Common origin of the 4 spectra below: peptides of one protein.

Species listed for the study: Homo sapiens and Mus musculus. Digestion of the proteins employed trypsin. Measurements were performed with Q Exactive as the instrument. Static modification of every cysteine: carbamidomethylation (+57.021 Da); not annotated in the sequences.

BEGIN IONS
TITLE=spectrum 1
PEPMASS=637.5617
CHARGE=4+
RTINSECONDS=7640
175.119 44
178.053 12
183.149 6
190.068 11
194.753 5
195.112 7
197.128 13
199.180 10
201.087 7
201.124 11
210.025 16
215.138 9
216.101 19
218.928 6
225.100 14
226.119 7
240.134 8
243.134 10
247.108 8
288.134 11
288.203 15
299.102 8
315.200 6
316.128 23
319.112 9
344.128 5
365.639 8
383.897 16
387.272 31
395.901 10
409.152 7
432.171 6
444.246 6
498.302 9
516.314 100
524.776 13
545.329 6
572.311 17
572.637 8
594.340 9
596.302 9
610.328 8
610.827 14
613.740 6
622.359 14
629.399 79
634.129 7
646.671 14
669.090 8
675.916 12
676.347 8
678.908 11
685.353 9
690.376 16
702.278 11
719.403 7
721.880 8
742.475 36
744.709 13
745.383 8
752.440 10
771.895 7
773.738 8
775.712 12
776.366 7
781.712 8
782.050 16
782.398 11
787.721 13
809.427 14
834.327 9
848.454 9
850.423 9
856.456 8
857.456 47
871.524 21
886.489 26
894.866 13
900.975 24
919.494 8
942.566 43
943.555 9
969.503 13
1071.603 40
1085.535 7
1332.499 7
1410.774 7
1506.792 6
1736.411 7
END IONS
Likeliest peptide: WEYMHSPSENSKEAEILEVLR
ID confidence: 99%
Other contenders: none close
Annotation:
175.119: y1
288.203: y2
387.272: y3
516.314: y4
629.399: y5
315.200: y5^2
742.475: y6
871.524: y7
942.566: y8
1071.603: y9
857.456: y15^2
900.975: y16^2
969.503: y17^2
646.671: y17^3
744.709: y19^3
787.721: y20^3
316.128: b2
834.327: b6
498.302: y4-18
848.454: y15-18^2
894.866: b15-17^2
288.134: a2
201.087: int(EA)
215.138: int(EI-28)
225.100: int(HS)
243.134: int(EI)
432.171: int(YMH)

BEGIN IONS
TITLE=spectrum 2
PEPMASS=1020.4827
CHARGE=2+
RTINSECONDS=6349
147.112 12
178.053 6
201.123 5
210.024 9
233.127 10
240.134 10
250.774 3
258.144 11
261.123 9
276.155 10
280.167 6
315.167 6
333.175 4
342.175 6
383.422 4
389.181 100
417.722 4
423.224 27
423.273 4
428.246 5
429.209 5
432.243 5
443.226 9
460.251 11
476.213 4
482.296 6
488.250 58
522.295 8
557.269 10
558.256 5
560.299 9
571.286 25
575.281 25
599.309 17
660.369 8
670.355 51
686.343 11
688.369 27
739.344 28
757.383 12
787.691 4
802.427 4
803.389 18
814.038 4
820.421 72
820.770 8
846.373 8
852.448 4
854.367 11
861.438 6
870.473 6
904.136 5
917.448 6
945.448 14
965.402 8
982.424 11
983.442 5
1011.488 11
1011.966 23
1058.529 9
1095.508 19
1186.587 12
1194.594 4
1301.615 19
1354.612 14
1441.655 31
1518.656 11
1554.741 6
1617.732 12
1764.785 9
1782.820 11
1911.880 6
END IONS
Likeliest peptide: KEGGGGISCVLQDGCVFEK
ID confidence: 99%
Other contenders: none close
Annotation:
147.112: y1
276.155: y2
423.224: y3
522.295: y4
739.344: y6
854.367: y7
982.424: y8
1095.508: y9
1194.594: y10
1354.612: y11
1441.655: y12
1554.741: y13
1782.820: y17
1911.880: y18
258.144: b2
315.167: b3
429.209: b5
599.309: b7
686.343: b8
846.373: b9
945.448: b10
1058.529: b11
1186.587: b12
1301.615: b13
1518.656: b15
1617.732: b16
1764.785: b17
965.402: y8-17
240.134: b2-18
917.448: a10
1011.488: precursor-18^2
1011.966: precursor-17^2
201.123: int(IS)

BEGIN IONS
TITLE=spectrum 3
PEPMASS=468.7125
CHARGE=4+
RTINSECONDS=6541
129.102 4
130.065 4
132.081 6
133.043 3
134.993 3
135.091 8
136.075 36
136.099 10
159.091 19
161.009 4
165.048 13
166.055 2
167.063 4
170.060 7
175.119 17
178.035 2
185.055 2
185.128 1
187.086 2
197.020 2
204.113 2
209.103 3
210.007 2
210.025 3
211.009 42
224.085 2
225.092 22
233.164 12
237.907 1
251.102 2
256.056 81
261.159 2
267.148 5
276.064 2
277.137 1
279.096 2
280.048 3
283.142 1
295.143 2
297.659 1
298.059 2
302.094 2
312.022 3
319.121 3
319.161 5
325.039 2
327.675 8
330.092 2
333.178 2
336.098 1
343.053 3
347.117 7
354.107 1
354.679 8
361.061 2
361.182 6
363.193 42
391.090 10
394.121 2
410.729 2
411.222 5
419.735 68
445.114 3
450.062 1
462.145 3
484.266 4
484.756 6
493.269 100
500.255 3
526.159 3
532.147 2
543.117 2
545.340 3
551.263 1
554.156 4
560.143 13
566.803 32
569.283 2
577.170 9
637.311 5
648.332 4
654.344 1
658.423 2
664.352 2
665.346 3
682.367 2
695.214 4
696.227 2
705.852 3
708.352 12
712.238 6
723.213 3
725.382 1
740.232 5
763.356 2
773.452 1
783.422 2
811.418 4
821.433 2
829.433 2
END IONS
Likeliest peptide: WCDDYFFIAHRGER
ID confidence: 99%
Other contenders: none close
Annotation:
175.119: y1
361.182: y3
654.344: y5
327.675: y5^2
725.382: y6
363.193: y6^2
419.735: y7^2
493.269: y8^2
566.803: y9^2
648.332: y10^2
705.852: y11^2
763.356: y12^2
347.117: b2
462.145: b3
577.170: b4
740.232: b5
500.255: y4-17
637.311: y5-17
319.161: y5-17^2
708.352: y6-17
354.679: y6-17^2
821.433: y7-17
410.729: y7-18^2
411.222: y7-17^2
484.266: y8-18^2
484.756: y8-17^2
319.121: a2
712.238: a5
185.128: int(IA)
209.103: int(AH)
233.164: int(FI-28)
251.102: int(DY-28)
261.159: int(FI)
267.148: int(FF-28)
276.064: int(CD)
279.096: int(DY)
295.143: int(FF)
391.090: int(CDD)
394.121: int(DDY)
554.156: int(CDDY)
133.043: imm(C(cam))
136.075: imm(Y)
159.091: imm(W)

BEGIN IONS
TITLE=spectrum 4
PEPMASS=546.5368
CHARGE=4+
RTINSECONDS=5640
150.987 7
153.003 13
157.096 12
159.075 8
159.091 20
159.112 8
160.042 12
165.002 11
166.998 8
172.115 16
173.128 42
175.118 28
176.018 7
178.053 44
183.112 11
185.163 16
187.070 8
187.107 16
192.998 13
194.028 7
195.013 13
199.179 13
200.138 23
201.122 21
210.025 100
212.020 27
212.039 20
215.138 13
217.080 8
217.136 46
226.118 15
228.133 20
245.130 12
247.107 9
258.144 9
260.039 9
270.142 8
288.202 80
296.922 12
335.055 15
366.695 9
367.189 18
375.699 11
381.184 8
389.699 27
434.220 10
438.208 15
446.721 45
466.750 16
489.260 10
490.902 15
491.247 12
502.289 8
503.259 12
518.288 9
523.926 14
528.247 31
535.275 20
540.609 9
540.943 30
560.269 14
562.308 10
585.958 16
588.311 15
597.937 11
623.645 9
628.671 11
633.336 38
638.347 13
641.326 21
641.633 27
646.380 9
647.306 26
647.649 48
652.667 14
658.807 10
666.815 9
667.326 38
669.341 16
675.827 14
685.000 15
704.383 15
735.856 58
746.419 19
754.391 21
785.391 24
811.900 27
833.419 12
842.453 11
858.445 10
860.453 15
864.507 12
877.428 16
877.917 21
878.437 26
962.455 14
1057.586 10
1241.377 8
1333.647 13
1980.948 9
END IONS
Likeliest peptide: AGVSISVVHGNLSEEAAKQMR
ID confidence: 99%
Other contenders: none close
Annotation:
175.118: y1
434.220: y3
562.308: y4
704.383: y6
833.419: y7
962.455: y8
1333.647: y12
667.326: y12^2
735.856: y13^2
490.902: y13^3
785.391: y14^2
523.926: y14^3
878.437: y16^2
585.958: y16^3
652.667: y18^3
228.133: b3
658.807: y12-17^2
200.138: a3

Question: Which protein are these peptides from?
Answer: Oxygen-dependent coproporphyrinogen-III oxidase, mitochondrial (CPOX, P36551, Homo sapiens).

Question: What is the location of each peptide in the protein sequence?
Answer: KEGGGGISCVLQDGCVFEK (184-202), AGVSISVVHGNLSEEAAKQMR (203-223), WCDDYFFIAHRGER (318-331), WEYMHSPSENSKEAEILEVLR (427-447).

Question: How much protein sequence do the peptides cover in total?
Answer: 75/454 residues (17%).